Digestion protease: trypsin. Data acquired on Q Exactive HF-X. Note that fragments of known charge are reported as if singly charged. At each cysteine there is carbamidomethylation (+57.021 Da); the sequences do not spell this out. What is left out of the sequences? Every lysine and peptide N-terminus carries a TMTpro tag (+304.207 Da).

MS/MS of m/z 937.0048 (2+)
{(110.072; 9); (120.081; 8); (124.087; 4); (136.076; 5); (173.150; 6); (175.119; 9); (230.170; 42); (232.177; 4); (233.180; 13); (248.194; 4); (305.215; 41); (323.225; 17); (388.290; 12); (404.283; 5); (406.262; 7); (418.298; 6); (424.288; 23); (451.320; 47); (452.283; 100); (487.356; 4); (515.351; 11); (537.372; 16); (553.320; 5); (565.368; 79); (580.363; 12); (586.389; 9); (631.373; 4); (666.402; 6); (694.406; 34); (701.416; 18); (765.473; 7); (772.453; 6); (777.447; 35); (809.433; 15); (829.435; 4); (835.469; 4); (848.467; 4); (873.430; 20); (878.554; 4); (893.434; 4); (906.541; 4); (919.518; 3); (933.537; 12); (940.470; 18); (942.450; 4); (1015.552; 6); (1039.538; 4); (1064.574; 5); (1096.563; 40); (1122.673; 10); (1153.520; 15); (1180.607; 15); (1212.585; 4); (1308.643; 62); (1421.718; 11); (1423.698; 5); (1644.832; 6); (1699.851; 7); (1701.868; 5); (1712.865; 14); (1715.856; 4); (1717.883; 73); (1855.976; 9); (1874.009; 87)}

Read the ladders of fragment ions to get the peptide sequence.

With a charge of 2+, the precursor at m/z 937.0048 amounts to 1871.995 Da as a neutral molecule.

y ladder, starting at 19.018 for water plus a proton, read from the C-terminus:
y1 451.320: +432.302 = K(+304.21)
y2 580.363: +129.043 = E
y3 694.406: +114.043 = N
y4 809.433: +115.027 = D
y5 940.470: +131.037 = M
y6 1039.538: +99.068 = V
y7 1096.563: +57.025 = G
y9 1308.643: +212.080 = maybe D + P; order not shown
y10 1421.718: +113.075 = L/I
Last y -> MH+ (whole peptide): 451.28 = F with the terminal +304.21

b-ion ladder, read starting at the N-terminus, from a single proton (1.007):
b1 452.283: +451.276 = F with the terminal +304.21
b2 565.368: +113.085 = L/I
b4 777.447: +212.079 = maybe D + P; order not shown
b 933.537: +156.090 = maybe R, or G + V; order not shown
b 1064.574: +131.037 = M

Putting the steps together: FL<212.079>GVMDNEK. This is not a full sequence. Mass does not tell L from I, so L stands for either.

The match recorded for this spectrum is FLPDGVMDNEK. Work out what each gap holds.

Gap 212.079 -> PD (212.080)
Calculated mass 1871.995 Da; observed 1871.995 Da.

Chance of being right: 0.99
Annotation: 451.320 [y_1], 580.363 [y_2], 694.406 [y_3], 809.433 [y_4], 940.470 [y_5], 1039.538 [y_6], 1096.563 [y_7], 1308.643 [y_9], 1421.718 [y_10], 452.283 [b_1], 565.368 [b_2], 777.447 [b_4], 933.537 [b_6], 1064.574 [b_7], 424.288 [a_1], 537.372 [a_2], 120.081 [imm(F)], 305.215 [cleaved tag]